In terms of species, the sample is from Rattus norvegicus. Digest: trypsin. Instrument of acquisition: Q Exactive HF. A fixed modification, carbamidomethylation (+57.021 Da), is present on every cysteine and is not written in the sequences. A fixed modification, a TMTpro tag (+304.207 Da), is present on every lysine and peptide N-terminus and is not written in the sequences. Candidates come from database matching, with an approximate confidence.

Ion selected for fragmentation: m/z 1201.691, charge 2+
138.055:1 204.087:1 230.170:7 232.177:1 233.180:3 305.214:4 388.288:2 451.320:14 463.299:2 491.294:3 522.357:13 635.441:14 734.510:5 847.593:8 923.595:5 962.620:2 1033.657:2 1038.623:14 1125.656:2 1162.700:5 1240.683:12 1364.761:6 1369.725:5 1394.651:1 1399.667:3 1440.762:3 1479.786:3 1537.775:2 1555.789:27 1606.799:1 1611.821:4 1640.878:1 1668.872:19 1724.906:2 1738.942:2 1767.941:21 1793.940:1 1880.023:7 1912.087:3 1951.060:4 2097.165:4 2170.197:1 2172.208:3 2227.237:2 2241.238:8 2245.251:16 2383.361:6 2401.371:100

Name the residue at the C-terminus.
Lysine, written K.

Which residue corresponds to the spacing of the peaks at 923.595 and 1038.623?
The spacing comes out at 115.028. That corresponds to aspartate (D), residue mass 115.027.

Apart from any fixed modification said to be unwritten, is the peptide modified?
The answer is no.

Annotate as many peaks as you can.
- 451.320: y1 +K
- 522.357: y2 +A
- 635.441: y3 +L
- 734.510: y4 +V
- 847.593: y5 +L
- 962.620: y6 +D
- 1033.657: y7 +A
- 1162.700: y8 +E
- 1364.761: y10 +SD
- 1479.786: y11 +D
- 1912.087: y12 +K
- 491.294: b1 +W
- 923.595: b2 +K
- 1038.623: b3 +D
- 1125.656: b4 +S
- 1240.683: b5 +D
- 1369.725: b6 +E
- 1440.762: b7 +A
- 1555.789: b8 +D
- 1668.872: b9 +L
- 1767.941: b10 +V
- 1537.775: b8-H2O
- 463.299: a1
- 1640.878: a9
- 305.214: cleaved tag

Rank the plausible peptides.
WKDSDEADLVLAK
Confidence: 99%

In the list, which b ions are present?
b1, b2, b3, b4, b5, b6, b7, b8, b9 and b10.

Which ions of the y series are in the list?
y1, y2, y3, y4, y5, y6, y7, y8, y10, y11 and y12.

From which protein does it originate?
Chromobox 3 (Cbx3, Q5RJK5), residues 142 to 154 (shared; other genes: 3).